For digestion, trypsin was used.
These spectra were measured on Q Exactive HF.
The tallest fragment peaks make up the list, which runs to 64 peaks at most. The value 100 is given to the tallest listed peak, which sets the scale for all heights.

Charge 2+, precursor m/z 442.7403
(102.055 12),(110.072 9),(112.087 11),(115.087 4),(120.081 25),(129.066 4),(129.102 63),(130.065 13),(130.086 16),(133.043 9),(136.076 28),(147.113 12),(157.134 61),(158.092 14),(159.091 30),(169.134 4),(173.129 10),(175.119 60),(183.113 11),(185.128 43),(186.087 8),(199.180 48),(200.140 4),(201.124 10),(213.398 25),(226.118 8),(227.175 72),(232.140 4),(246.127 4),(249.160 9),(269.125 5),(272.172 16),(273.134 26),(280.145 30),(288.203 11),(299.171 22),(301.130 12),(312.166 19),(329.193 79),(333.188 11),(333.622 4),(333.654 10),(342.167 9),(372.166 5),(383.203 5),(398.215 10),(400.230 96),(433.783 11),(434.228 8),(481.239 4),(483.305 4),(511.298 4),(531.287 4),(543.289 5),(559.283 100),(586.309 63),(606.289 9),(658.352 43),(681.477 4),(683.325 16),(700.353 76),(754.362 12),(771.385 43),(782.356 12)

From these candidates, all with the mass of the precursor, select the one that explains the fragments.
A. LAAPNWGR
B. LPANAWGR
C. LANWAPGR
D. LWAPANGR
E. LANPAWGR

The answer is LANWAPGR, option C. Number of matched b and y ions: 5 for A, 3 for B, 9 for C, 3 for D and 7 for E.

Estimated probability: 99%
Labelled peaks:
112.087  R-NH3 immonium
157.134  a2+
158.092  y1-NH3+
159.091  W immonium
175.119  y1+
185.128  b2+
186.087  internal AN
226.118  internal APG
232.140  y2+
273.134  internal NW-CO
299.171  b3+
301.130  internal NW
312.166  y3-NH3+
329.193  y3+
342.167  y6-NH3++
372.166  internal ANW
383.203  y4-NH3+
400.230  y4+
434.228  prec-NH3++
586.309  y5+
683.325  y6-NH3+
700.353  y6+
754.362  y7-NH3+
771.385  y7+